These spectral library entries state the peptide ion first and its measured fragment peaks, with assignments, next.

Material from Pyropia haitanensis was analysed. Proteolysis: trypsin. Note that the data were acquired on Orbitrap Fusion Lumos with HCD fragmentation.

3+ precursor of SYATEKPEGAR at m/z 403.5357
127.0860 13
129.1021 380
129.1353 11
130.0856 11
135.0687 14
136.0757 229 Imm-Y
136.0997 13
145.0969 44 AT-CO internal
147.1139 11
155.0818 52 AT-H2O internal
157.1342 14
158.0925 16 y1-NH3
160.0759 32
173.0920 43 AT internal
175.1190 62 y1
178.0866 108
178.2160 23
178.2535 12
199.1101 10 PE-CO internal
203.1030 35 TE-CO internal
204.1364 10
207.1134 34
213.0862 12 TE-H2O internal
218.1527 11
222.1256 14
223.1082 907 a2
227.1032 14 PE internal
231.0978 25 TE internal
240.1352 168 EK-H2O internal
251.1035 100 b2
256.1312 23
258.1471 19 EK internal
265.1414 38 y5++
284.1248 53 PEG internal
286.1492 14 y3-NH3
303.1783 102 y3
320.6744 22 y6-NH3++
329.1888 99 y6++
341.1823 12
355.1609 16 PEGA internal
372.1980 11
383.2048 14
384.7061 20 y7-H2O++
385.2008 18 y7-NH3++
393.7147 19 y7++
394.2101 15
412.2214 13 KPEG internal
414.2120 12 y4-H2O
420.9917 14
432.2227 50 y4
435.2299 13 y8-H2O++
444.2351 69 y8++
448.2606 15
449.2321 35
469.2415 14
470.7496 52 y9-H2O++
471.2450 21 y9-NH3++
479.7538 92 y9++
511.2681 29 y5-H2O
512.2513 57 y5-NH3
529.2750 999 y5
547.3112 13
620.3186 20
631.3262 10
640.3391 11 y6-NH3
657.3699 164 y6
659.3400 16
691.3529 28
768.3923 13
769.4014 20
786.4117 127 y7
887.4654 20 y8
Est. probability: 99%

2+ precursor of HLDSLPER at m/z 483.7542
97.8867 36
101.0580 60
101.0714 110
110.0587 48
110.0705 588 Imm-H
111.0435 114
118.3799 46
129.0542 104
129.1015 117
136.0752 165
137.0769 59
157.1332 457
159.0760 78
169.0977 52
175.1182 458 y1
178.1322 55
178.2136 299
178.2508 130
182.0817 118
185.1264 58
186.1308 62
187.1068 391
193.0992 59
223.1553 569 a2
233.0900 53
239.1007 96
240.0982 52
251.1516 356 b2
251.5588 60
264.7803 59
348.1667 92 b3-H2O
361.1830 86
362.1885 101
366.1806 90 b3
382.1828 254
382.6739 95
384.1895 214 y3-NH3
385.2201 64
401.2141 78 y3
419.7438 68
435.2252 89
459.6672 66
475.2453 63 precursor-NH3++
524.2491 183
525.2475 282
530.2292 82
548.2814 64 b5-H2O
563.3295 192
601.3323 448 y5
635.3126 86
636.2884 107
652.3077 189
653.3091 321
654.3216 112
687.2961 102
716.3568 999 y6
735.2888 121
763.3506 138
764.3419 274
765.3558 83
780.3536 86
781.3671 426
829.4415 645 y7
Est. probability: 98%